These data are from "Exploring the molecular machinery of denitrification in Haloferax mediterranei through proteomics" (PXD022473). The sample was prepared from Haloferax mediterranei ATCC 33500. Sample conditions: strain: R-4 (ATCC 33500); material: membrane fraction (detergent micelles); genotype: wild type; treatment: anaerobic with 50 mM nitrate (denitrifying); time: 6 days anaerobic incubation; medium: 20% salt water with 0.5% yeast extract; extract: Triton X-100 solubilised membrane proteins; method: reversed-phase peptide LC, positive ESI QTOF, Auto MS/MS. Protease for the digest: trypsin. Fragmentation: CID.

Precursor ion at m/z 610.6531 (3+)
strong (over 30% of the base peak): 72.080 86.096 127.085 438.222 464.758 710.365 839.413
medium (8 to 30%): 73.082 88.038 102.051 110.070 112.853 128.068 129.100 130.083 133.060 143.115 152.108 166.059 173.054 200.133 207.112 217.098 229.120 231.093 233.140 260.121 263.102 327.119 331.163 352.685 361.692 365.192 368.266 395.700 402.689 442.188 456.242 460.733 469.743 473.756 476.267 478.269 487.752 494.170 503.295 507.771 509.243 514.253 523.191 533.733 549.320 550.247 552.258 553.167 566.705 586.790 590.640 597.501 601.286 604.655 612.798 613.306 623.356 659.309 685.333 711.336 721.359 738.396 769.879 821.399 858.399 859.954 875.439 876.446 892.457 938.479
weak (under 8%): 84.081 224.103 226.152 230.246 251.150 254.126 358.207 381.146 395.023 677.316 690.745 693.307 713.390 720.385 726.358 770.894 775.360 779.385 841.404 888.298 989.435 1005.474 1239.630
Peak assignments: y4 at 476.267 | y6 at 710.365 | y7 at 839.413 | y8 at 938.479 | y8 2+ at 469.743 | y10 2+ at 612.798 | b2 at 251.150 | b3 at 365.192 | b4 at 478.269 | b5 at 549.320 | b7 at 721.359 | b8 at 892.457 | y7-H2O at 821.399 | y8-H2O 2+ at 460.733 | b2-H2O at 233.140 | b8-NH3 at 875.439 | b8-NH3 2+ at 438.222 | b9-NH3 2+ at 487.752 | b13-H2O 2+ at 726.358 | precursor-H2O 3+ at 604.655 | immonium V at 72.080 | immonium K-NH3 at 84.081 | immonium L/I at 86.096 | immonium D at 88.038 | immonium H at 110.070 | immonium V isotope at 73.082 | y10 2+ isotope at 613.306
Proposed peptide: IHNIAGDK[Carbamyl]VESFDLTK, 90%
Modifications: carbamylation on K8
Elemental formula: C80H128N22O27
Backbone bonds with an ion: 10 of 15
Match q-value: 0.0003
Source protein: Flavin-dependent dehydrogenase (ydiS, I3R859)
Location: 82-97
Protein's organism: Haloferax mediterranei
Precursor neutral mass: 1828.937 Da
Order taken from the database: I1-H2, S11-F12, D13-K16